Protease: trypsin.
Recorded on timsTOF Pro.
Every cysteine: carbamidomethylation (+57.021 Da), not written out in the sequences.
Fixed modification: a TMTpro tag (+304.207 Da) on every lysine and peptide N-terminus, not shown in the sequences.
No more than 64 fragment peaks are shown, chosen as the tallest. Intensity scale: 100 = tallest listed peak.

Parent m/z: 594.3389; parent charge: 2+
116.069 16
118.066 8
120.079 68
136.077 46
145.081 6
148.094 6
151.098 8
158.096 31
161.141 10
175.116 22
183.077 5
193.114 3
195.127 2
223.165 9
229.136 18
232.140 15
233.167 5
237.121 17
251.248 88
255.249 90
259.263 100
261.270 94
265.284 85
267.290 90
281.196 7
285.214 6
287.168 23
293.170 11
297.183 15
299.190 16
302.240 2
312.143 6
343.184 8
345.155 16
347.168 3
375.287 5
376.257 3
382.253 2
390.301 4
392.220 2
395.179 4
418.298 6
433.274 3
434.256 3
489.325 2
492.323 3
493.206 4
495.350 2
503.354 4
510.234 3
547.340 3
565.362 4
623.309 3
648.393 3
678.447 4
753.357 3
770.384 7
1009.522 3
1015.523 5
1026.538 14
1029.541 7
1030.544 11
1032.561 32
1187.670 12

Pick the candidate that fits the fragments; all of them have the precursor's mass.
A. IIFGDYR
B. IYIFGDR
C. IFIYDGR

Option C. b and y ions matched in the spectrum: 5 for A, 4 for B and 9 for C.

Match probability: 0.99
What each peak is: 175.116 [y1+], 232.140 [y2+], 347.168 [y3+], 510.234 [y4+], 623.309 [y5+], 770.384 [y6+], 418.298 [b1+], 565.362 [b2+], 678.447 [b3+], 493.206 [y4-NH3+], 753.357 [y6-NH3+], 390.301 [a1+], 1187.670 [p+], 120.079 [imm. F], 136.077 [imm. Y]